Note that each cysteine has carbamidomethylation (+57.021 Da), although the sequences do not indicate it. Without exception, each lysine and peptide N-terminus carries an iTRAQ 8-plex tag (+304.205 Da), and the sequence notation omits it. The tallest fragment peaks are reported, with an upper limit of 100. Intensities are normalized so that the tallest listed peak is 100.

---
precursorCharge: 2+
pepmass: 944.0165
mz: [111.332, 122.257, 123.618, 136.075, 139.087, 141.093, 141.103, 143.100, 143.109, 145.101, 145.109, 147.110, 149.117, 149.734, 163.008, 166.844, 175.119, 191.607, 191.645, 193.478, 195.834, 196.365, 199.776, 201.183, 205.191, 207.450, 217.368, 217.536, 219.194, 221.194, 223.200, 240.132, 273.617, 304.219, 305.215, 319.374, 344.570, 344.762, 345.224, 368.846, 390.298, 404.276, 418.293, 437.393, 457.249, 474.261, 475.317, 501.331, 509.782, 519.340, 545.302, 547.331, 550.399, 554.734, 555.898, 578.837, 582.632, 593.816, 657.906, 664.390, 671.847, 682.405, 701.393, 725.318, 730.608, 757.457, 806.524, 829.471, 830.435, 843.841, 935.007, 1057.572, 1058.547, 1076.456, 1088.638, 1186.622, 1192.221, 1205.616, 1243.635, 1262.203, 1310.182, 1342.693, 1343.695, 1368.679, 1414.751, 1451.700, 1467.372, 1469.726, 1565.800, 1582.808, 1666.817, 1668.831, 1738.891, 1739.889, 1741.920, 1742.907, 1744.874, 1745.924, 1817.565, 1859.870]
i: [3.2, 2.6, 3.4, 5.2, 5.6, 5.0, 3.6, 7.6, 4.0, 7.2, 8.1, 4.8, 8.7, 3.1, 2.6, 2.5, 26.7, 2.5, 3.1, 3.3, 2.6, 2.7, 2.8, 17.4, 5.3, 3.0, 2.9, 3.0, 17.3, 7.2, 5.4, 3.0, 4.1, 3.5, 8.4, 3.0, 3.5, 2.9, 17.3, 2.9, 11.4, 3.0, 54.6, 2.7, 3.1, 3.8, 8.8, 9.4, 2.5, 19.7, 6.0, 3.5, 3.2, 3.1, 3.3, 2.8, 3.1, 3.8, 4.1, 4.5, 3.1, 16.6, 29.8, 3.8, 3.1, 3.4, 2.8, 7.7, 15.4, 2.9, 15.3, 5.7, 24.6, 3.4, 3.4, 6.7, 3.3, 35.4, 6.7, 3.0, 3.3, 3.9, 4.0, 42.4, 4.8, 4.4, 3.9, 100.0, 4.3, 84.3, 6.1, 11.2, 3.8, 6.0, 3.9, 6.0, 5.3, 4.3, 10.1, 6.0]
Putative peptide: LTYFDIEGVAEAVR
Reliability: confident, 99%
PTMs: only the fixed ones | Monoisotopic mass: 1886.0092 Da | Precursor error: +4.9 ppm | Explained intensity: 54% | Neutral mass: 1886.018 Da | Residues whose order the peaks leave open: D5-I6, A12-V13
Assigned peaks: 136.075 [imm Y] | 175.119 [y1+] | 305.215 [intact tag] | 345.224 [y3+] | 390.298 [a1+] | 418.293 [b1+] | 474.261 [y4+] | 501.331 [b2-H2O+] | 519.340 [b2+] | 545.302 [y5+] | 664.390 [b3-H2O+] | 682.405 [b3+] | 701.393 [y7+] | 829.471 [b4+] | 830.435 [y8+] | 935.007 [prec-H2O++] | 1057.572 [b6+] | 1058.547 [y10+] | 1186.622 [b7+] | 1205.616 [y11+] | 1243.635 [b8+] | 1342.693 [b9+] | 1343.695 [b9+ isotope] | 1368.679 [y12+] | 1451.700 [y13-H2O+] | 1469.726 [y13+]

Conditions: Species sampled: Phaeodactylum tricornutum. Experimental condition: material: cells; fraction: fraction 2. What were the spectra measured on? LTQ Orbitrap Velos.